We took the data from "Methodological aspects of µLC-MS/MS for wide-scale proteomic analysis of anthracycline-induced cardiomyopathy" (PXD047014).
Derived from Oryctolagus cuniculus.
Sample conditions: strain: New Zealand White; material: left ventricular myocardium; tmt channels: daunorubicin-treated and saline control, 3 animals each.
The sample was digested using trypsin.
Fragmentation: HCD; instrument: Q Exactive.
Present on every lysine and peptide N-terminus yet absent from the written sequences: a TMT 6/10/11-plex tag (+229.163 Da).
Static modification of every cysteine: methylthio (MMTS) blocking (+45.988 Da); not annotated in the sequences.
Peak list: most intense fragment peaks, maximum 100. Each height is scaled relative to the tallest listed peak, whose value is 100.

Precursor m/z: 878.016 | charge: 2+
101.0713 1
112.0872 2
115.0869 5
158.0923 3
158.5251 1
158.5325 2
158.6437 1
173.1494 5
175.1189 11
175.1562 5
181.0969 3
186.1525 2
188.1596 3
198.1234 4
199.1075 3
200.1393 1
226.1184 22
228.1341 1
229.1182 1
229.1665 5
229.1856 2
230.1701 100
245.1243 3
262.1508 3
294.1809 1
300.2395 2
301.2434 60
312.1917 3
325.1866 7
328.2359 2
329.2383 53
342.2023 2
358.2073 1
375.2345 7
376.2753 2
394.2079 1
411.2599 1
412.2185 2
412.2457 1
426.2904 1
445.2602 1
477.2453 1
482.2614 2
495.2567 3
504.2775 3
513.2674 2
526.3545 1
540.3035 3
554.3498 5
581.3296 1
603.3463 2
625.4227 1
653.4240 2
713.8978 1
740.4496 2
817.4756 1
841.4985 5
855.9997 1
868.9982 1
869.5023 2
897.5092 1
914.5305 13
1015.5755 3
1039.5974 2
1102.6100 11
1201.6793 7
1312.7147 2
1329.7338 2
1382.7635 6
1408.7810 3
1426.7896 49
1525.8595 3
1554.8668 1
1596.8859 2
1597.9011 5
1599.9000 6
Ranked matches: {"VPQVSTPTLVEISR": "99%"}
Modifications: only the fixed ones
Share of listed intensity explained: 85%
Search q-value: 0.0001
Source protein: Albumin (ALB, P49065)
Residues: 439-452
Neutral mass: 1754.017 Da
Residues the ladder does not order: none
What each peak is: [(101.0713, "imm(Q)"), (112.0872, "imm(R-NH3)"), (158.0923, "y(1)-NH3"), (175.1189, "y(1)"), (181.0969, "TP-H2O internal"), (198.1234, "PQ-CO internal"), (199.1075, "TP internal"), (200.1393, "QV-CO internal"), (226.1184, "PQ internal"), (228.1341, "QV internal"), (229.1182, "VE internal"), (230.1701, "cleaved tag"), (245.1243, "y(2)-NH3"), (262.1508, "y(2)"), (294.1809, "PTL-H2O internal"), (301.2434, "a(1)"), (312.1917, "PTL internal"), (325.1866, "PQV internal"), (329.2383, "b(1)"), (342.2023, "LVE internal"), (358.2073, "y(3)-NH3"), (375.2345, "y(3)"), (411.2599, "PTLV internal"), (412.2185, "PQVS internal"), (426.2904, "b(2)"), (504.2775, "y(4)"), (513.2674, "PQVST internal"), (526.3545, "a(3)"), (540.3035, "PTLVE internal"), (554.3498, "b(3)"), (603.3463, "y(5)"), (625.4227, "a(4)"), (653.4240, "b(4)"), (713.8978, "y(13) 2+"), (740.4496, "b(5)"), (817.4756, "y(7)"), (841.4985, "b(6)"), (869.5023, "parent-NH3 2+"), (897.5092, "y(8)-NH3"), (914.5305, "y(8)"), (1015.5755, "y(9)"), (1039.5974, "b(8)"), (1102.6100, "y(10)"), (1201.6793, "y(11)"), (1312.7147, "y(12)-NH3"), (1329.7338, "y(12)"), (1408.7810, "y(13)-H2O"), (1426.7896, "y(13)")]